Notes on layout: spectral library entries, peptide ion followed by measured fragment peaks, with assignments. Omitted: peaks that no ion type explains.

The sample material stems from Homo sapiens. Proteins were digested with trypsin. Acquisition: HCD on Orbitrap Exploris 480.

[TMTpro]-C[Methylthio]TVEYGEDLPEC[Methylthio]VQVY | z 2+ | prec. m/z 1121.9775
136.076:31 imm. Y
182.081:30 y_1
376.101:47 int. PEC[Methylthio]
454.211:27 b_1
555.257:27 b_2
654.329:33 b_3
702.295:19 int. PEC[Methylthio]VQV
783.370:93 b_4
946.437:21 b_5
1247.525:100 b_8
Chance of being right: 99%

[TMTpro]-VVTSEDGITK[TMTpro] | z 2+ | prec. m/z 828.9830
305.215:88 intact tag
376.288:58 a_1
404.283:100 b_1
451.321:34 y_1
503.352:30 b_2
552.368:46 y_2
722.474:52 y_4
820.475:14 b_5
935.500:39 b_6
966.546:17 y_6
992.520:27 b_7
1053.585:14 y_7
1253.686:19 y_9
Chance of being right: 99%

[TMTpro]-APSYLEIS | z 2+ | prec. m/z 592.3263
136.076:100 imm. Y
185.092:9 int. PS
201.124:5 y_2-H2O
215.139:13 int. LE-CO
219.134:8 y_2
225.124:5 int. LE-H2O
243.134:9 int. LE
305.214:36 intact tag
348.257:24 a_1
376.252:91 b_1
542.325:28 b_3-H2O
560.336:65 b_3
695.404:35 a_4
705.384:20 b_4-H2O
723.400:96 b_4
808.487:8 a_5
836.483:20 b_5
965.526:6 b_6
Chance of being right: 95%